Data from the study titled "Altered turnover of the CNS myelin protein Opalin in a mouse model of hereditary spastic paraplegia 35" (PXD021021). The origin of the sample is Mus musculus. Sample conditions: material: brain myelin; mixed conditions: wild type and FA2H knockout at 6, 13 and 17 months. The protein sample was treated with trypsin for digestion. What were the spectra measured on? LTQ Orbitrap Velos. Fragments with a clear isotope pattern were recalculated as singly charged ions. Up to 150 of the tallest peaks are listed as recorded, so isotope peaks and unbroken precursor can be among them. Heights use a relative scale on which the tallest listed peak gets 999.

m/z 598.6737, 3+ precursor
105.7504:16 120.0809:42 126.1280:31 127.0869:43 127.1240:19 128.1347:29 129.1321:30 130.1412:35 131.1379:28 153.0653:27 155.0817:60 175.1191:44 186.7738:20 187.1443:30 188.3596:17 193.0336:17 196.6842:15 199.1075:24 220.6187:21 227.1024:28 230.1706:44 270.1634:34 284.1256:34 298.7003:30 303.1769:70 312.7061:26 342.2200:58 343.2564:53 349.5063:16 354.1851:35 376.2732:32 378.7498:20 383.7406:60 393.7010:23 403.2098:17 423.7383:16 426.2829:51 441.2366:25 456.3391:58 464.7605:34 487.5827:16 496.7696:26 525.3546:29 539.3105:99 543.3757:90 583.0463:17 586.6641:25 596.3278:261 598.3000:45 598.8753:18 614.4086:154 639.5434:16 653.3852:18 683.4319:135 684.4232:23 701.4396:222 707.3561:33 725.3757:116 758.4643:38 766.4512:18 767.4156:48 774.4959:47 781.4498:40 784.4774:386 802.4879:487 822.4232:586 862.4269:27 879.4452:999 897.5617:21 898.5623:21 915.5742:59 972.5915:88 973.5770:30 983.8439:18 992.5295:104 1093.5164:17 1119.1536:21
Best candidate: (+229.16)-ILSASTIGPEGVHQR
Assignment confidence: 99%
PTMs: a TMT 6/10/11-plex tag on the N-terminus | Formula: C75[13C]4H133N22[15N]O24 | Error: -0.3 ppm | Explained intensity: 82% | Bonds covered: 14 of 14 | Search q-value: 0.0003 | Protein match: Isoform 7 of PALM2-AKAP2 fusion protein (Pakap, O54931-7) | Position in protein: 151-165 | Precursor neutral mass: 1792.999 Da
Fragment assignments:
mz,ion
175.1191,y1+
303.1769,y2+
220.6187,y3++
539.3105,y4+
596.3278,y5+
725.3757,y6+
822.4232,y7+
879.4452,y8+
992.5295,y9+
496.7696,y9++
343.2564,b1+
456.3391,b2+
543.3757,b3+
614.4086,b4+
701.4396,b5+
802.4879,b6+
915.5742,b7+
972.5915,b8+
707.3561,y6-H2O+
354.1851,y6-H2O++
862.4269,y8-NH3+
525.3546,b3-H2O+
683.4319,b5-H2O+
784.4774,b6-H2O+
897.5617,b7-H2O+
774.4959,a6+
127.0869,internal GP-CO
155.0817,internal GP
199.1075,internal PE-CO
227.1024,internal PE
284.1256,internal GPE
230.1706,cleaved tag
126.1280,reporter ion
127.1240,reporter ion
128.1347,reporter ion
129.1321,reporter ion
130.1412,reporter ion
131.1379,reporter ion
898.5623,b7-H2O+ isotope